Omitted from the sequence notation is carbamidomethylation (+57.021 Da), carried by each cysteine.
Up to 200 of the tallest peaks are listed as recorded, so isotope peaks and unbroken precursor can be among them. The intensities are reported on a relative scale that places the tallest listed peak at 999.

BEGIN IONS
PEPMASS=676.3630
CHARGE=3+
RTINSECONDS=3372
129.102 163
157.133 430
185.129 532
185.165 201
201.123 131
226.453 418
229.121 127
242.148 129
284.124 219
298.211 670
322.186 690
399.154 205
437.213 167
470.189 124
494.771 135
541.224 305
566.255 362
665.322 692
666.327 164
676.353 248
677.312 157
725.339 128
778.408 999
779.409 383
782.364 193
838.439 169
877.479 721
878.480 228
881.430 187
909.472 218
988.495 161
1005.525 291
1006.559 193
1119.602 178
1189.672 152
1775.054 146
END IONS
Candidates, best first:
#1 ALLAPADDAALQVIVEDFR (99%)
PTMs: none; Elemental formula: C91H147N23O29; Mass error: -3.1 ppm; Explained intensity: 74%; Bonds covered: 11 of 18
Identified fragments:
| m/z | ion |
|---|---|
| 157.133 | a2 |
| 185.129 | b2 |
| 242.148 | LQ internal |
| 284.124 | PAD internal |
| 298.211 | b3 |
| 322.186 | y2 |
| 437.213 | y3 |
| 470.189 | PADDA internal |
| 541.224 | PADDAA internal |
| 566.255 | y4 |
| 665.322 | y5 |
| 666.327 | y5 13C |
| 778.408 | y6 |
| 779.409 | y6 13C |
| 838.439 | b9 |
| 877.479 | y7 |
| 878.480 | y7 13C |
| 909.472 | b10 |
| 988.495 | y8-NH3 |
| 1005.525 | y8 |
| 1189.672 | y10 |

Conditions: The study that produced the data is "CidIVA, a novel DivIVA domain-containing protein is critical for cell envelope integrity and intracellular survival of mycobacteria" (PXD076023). Conditions of this sample: organism: Mycobacterium smegmatis; material: cell lysate immunoprecipitate; treatment: anti-FLAG pull-down; time: 12 h growth. Proteolytic enzyme: trypsin. MS2 spectra: HCD, acquired on orbitrap.